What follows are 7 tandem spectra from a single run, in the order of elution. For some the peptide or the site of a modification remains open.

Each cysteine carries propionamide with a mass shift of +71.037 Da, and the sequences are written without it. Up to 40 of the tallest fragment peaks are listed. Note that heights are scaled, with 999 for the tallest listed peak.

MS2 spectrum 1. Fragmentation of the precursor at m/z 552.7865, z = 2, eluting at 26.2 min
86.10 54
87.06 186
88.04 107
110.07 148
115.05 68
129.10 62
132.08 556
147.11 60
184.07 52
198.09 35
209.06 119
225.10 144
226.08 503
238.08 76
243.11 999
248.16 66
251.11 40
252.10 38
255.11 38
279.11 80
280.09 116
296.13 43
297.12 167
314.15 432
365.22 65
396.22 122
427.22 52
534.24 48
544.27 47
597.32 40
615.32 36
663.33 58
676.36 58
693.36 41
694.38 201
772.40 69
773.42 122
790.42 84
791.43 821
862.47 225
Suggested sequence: unassigned

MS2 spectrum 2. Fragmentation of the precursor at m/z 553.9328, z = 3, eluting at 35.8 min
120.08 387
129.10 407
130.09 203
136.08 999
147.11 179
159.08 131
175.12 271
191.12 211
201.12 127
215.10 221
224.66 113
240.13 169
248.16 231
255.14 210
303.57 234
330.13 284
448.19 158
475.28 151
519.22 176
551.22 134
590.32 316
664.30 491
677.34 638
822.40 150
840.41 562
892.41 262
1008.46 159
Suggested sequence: M[+15.9949]ATQASTLYSN[+0.9840]NITK
Posterior probability: 90%
Runners-up: M[+15.9949]ATQASTLYSNN[+0.9840]ITK, 10%
Matched intensity: 57%
Protein's organism: Bos taurus
Peaks accounted for, assuming the first: 136.08: Imm-Y | 677.34: y6 | 840.41: y7 | 129.10: y1-H2O | 590.32: y5 | 248.16: y2 | 130.09: y1-NH3 | 147.11: y1 | 519.22: b5 | 448.19: b4 | 475.28: y4 | 822.40: y7-H2O | 159.08: int AS

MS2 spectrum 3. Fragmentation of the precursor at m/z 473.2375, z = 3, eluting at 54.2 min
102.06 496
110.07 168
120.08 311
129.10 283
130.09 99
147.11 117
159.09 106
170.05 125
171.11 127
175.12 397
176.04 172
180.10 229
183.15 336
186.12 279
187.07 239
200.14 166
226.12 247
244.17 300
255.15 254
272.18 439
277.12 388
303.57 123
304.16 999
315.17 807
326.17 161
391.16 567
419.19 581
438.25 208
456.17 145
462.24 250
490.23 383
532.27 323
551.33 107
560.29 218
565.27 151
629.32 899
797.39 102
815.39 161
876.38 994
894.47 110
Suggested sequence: IM[+31.9898]NVIGEPIDER
Posterior probability: 85%
Matched intensity: 52%
Protein's organism: Bos taurus
Peaks accounted for: 304.16: y2 | 629.32: y5 | 315.17: y5 2+ | 419.19: y3 | 391.16: b3 | 102.06: Imm-E | 175.12: y1 | 277.12: b2 | 490.23: b4 | 532.27: y4 | 187.07: int GE | 326.17: int PID | 815.39: y7 | 171.11: int IG

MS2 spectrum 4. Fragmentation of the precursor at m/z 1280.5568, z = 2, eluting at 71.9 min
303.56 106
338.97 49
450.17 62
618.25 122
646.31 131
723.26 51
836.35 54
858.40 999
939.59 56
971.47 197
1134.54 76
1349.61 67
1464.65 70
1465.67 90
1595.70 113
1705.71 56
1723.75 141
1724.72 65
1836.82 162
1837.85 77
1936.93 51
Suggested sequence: N[+0.9840]GNYCVLQMDQSYIPDENEVR selected as M+1
Posterior probability: 80%
Runners-up: NGN[+0.9840]YCVLQMDQSYIPDENEVR selected as M+1, 10%
Protein's organism: Bos taurus
Peaks accounted for, assuming the first: 858.40: y7 | 971.47: y8 | 1836.82: y15 | 1723.75: y14 | 646.31: y5 | 1595.70: y13 | 1134.54: y9 | 1464.65: y12 | 1349.61: y11 | 450.17: b4 | 1705.71: y14-H2O | 836.35: b7 | 723.26: b6

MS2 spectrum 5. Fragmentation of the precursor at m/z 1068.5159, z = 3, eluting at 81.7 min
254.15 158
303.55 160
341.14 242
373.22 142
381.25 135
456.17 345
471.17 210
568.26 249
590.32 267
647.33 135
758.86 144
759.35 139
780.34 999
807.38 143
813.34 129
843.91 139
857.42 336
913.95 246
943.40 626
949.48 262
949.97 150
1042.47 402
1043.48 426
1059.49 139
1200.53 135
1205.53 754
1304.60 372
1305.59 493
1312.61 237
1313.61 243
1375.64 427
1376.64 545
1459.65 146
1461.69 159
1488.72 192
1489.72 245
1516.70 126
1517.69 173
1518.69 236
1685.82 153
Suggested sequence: DPQDPIM[+15.9949]KEEIFGPVLAVYVYPDEEYK selected as M+3
Posterior probability: 95%
Matched intensity: 71%
Protein's organism: Bos taurus
Peaks accounted for: 780.34: y6 | 1205.53: y9 | 943.40: y7 | 1376.64: y11 iso1 | 1375.64: y11 | 1043.48: y8 iso1 | 1042.47: y8 | 1304.60: y10 | 456.17: b4 | 568.26: y4 | 1489.72: y12 iso1 | 1313.61: b11 iso1 | 341.14: b3 | 1312.61: b11 | 1518.69: b13 iso2 | 471.17: int PDEE | 1488.72: y12 | 1517.69: b13 iso1 | 254.15: int GPV | 758.86: b13 2+ | 807.38: b14 2+ | 381.25: int PVLA | 813.34: b7 | 1516.70: b13

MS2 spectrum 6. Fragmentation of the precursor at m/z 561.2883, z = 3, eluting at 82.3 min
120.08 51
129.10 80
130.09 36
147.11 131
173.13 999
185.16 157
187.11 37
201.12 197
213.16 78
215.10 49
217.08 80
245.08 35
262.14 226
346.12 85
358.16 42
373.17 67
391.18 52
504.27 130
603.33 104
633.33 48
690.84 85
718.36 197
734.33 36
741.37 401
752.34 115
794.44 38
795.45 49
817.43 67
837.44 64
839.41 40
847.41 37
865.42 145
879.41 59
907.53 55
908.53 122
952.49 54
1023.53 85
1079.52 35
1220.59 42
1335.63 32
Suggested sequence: unknown

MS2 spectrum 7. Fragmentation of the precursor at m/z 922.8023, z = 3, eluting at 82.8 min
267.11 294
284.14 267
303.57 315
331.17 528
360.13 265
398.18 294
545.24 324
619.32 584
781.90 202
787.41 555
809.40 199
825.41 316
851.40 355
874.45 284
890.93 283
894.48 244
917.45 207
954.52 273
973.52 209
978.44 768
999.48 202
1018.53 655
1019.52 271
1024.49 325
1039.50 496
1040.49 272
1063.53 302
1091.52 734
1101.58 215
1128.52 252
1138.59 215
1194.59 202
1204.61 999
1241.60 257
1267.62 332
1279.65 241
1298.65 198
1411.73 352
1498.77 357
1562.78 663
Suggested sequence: HEPVGVCGQIIPWNFPLLM[+15.9949]QAW[+15.9949]K
Posterior probability: 35%
Peaks accounted for: 1204.61: b11 | 978.44: b9 | 1091.52: b10 | 1562.78: y12 | 1018.53: y8 | 619.32: b6 | 331.17: y2-H2O | 1063.53: a10 | 267.11: b2 | 398.18: int PWN | 360.13: int CGQ | 1279.65: y10 | 781.90: y12 2+

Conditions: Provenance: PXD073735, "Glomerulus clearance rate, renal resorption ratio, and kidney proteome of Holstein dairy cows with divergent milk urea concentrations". Biological source: Bos taurus. Sample conditions: strain: German Holstein; material: kidney cortex and medulla; medium: total mixed ration, 15% crude protein. The digest was prepared with trypsin. Run on Q Exactive HF.